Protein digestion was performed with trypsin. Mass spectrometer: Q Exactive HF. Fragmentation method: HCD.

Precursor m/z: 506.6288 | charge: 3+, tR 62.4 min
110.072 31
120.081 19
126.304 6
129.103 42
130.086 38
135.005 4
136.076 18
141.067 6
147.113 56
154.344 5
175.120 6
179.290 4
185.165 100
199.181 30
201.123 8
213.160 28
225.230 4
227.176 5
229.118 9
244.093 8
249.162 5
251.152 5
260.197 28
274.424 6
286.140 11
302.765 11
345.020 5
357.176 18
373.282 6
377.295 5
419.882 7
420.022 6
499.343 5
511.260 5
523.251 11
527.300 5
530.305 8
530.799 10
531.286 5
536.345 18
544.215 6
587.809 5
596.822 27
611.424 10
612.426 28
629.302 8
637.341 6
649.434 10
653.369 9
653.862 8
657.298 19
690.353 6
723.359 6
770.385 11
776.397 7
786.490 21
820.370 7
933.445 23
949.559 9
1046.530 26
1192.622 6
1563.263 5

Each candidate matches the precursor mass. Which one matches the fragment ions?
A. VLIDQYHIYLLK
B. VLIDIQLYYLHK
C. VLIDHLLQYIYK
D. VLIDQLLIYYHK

Pick A, VLIDQYHIYLLK. Match counts for b and y ions: 10 for A, 5 for B, 5 for C and 6 for D.

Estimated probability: 99%
Peaks accounted for:
a(2): 185.165
y(1): 147.113
y(1)-18: 129.103
y(1)-17: 130.086
imm H: 110.072
int. LI-28: 199.181
y(2): 260.197
b(2): 213.160
y(9)(2+): 596.822
y(6): 786.490
int. IDQ: 357.176
y(4): 536.345
imm Y: 136.076
y(8)-17(2+): 530.799
y(5): 649.434
int. ID: 229.118
y(10)(2+): 653.369
y(7): 949.559
int. DQ: 244.093
int. ID-28: 201.123
y(3): 373.282
int. DQYH: 544.215
int. HIYL: 527.300
int. LI: 227.176
int. HI: 251.152